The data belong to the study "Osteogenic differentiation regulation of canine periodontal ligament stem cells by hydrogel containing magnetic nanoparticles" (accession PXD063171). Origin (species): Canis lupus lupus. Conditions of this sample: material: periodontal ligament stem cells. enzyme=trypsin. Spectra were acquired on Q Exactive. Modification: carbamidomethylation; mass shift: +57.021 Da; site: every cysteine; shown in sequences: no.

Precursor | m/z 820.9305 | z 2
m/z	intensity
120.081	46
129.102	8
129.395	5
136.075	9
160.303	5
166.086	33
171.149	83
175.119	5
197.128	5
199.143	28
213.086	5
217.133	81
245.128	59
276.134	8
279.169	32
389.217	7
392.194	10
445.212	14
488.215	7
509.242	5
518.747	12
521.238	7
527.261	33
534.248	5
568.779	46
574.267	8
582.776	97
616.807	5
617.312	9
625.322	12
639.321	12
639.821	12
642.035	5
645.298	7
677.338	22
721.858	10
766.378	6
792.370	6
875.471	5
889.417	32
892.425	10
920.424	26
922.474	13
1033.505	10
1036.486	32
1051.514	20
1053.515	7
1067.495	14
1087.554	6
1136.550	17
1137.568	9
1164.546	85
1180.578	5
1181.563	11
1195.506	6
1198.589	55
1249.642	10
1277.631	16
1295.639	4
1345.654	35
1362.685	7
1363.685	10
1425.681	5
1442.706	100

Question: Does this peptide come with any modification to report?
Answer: No.

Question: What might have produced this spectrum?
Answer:
* VVPFFERPDFQLF	99%

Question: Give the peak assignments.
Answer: imm F at 120.081; y1 at 166.086; a2 at 171.149; b2 at 199.143; y2 at 279.169; y3-H2O at 389.217; int PFF at 392.194; int PDFQ at 488.215; int PFFE at 521.238; int PFFER at 677.338; y11++ at 721.858; y6 at 766.378; b7 at 875.471; y7 at 922.474; y8-H2O at 1033.505; y8 at 1051.514; b9 at 1087.554; y9-H2O at 1180.578; y9-NH3 at 1181.563; y9 at 1198.589; y10 at 1345.654; b11 at 1362.685; b11 iso1 at 1363.685; y11-NH3 at 1425.681; y11 at 1442.706